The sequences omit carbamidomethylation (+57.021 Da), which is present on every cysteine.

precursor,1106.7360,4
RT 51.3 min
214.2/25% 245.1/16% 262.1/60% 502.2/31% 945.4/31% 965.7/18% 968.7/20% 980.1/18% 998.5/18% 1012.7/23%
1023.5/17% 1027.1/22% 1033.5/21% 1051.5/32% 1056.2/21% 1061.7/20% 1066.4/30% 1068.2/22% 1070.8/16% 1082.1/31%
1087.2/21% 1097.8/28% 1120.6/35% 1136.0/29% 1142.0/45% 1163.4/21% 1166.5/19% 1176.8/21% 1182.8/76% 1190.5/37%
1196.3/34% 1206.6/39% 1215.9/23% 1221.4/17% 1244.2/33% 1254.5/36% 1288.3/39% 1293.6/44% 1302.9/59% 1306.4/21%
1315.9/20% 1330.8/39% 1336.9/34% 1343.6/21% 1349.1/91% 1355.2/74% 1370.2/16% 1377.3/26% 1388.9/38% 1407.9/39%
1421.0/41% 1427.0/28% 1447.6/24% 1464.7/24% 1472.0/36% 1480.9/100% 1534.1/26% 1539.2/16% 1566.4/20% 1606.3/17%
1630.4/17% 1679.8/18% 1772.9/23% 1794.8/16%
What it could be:
1. QIYDPKYCPQGNPGEAANAARNVDGNSAHYYYYEEGVDQ | fairly confident, 90%
Mods: only the fixed ones | Elemental formula: C192H271N53O67S | Mass error: +0.0 ppm | Explained intensity: 25% | Bond coverage: 6 of 38 | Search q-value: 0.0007 | Species: Pogona vitticeps | Order not shown by the fragments: Q1-Q10, G11-N12, P13-A17, N18-D24, G25-Y32, Y33-V37, D38-Q39
Ion assignments: 214.2 [a2], 245.1 [y2-NH3], 262.1 [y2], 502.2 [b4-H2O], 945.4 [b17(2+)], 1087.2 [y30(3+) or b30(3+)], 1166.5 [y20-H2O(2+)], 1196.3 [b32(3+)], 1293.6 [b10], 1315.9 [b24(2+)], 1447.6 [b12-NH3 or y11-H2O], 1464.7 [b12], 1480.9 [y27(2+)], 1566.4 [y29(2+)], 1630.4 [y30(2+) or b30(2+)], 1794.8 [y15]

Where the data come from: Sample origin: Pogona vitticeps. The proteins had been digested by trypsin. Instrument of acquisition: Orbitrap Fusion Lumos. Low-resolution MS/MS; allow 0.5 m/z on fragment masses.